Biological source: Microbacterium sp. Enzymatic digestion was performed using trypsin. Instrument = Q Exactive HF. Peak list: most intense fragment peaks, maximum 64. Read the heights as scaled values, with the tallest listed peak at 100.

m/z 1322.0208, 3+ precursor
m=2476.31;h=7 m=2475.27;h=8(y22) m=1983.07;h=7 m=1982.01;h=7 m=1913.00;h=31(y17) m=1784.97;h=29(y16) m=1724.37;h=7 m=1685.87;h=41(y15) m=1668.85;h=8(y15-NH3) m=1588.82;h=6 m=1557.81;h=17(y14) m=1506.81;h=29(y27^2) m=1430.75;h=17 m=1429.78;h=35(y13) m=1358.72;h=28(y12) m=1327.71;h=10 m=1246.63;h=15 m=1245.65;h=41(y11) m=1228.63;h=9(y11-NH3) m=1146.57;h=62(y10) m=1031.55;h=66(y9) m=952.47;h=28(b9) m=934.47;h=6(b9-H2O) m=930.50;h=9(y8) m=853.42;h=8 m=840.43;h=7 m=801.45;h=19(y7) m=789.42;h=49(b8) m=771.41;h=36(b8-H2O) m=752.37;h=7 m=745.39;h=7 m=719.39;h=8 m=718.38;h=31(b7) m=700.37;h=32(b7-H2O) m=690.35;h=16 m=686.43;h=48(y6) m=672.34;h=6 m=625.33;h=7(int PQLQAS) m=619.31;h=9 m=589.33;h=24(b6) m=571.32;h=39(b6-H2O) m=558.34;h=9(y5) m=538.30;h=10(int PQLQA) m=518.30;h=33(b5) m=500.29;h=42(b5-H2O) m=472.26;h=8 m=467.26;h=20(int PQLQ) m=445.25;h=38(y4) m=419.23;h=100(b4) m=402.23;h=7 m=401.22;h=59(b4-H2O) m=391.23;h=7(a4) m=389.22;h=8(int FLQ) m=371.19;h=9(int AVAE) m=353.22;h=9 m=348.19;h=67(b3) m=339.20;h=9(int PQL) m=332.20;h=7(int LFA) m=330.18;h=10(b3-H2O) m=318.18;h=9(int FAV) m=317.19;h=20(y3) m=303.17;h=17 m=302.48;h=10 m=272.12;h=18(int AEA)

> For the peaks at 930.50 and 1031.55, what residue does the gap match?
The difference is 101.05, which corresponds to threonine (T), residue mass 101.05.

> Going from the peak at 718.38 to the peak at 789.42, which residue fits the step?
Spacing 71.04 -> alanine (A), residue mass 71.04.

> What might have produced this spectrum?
SLFAVAEAYPQLQASTNFLQVQQALVDTEDKIQAAR (prob. 99%)

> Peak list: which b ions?
b3, b4, b5, b6, b7, b8 and b9.

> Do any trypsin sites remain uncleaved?
The peptide has 1, after K31.

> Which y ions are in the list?
y3, y4, y5, y6, y7, y8, y9, y10, y11, y12, y13, y14, y15, y16, y17, y22 and y27.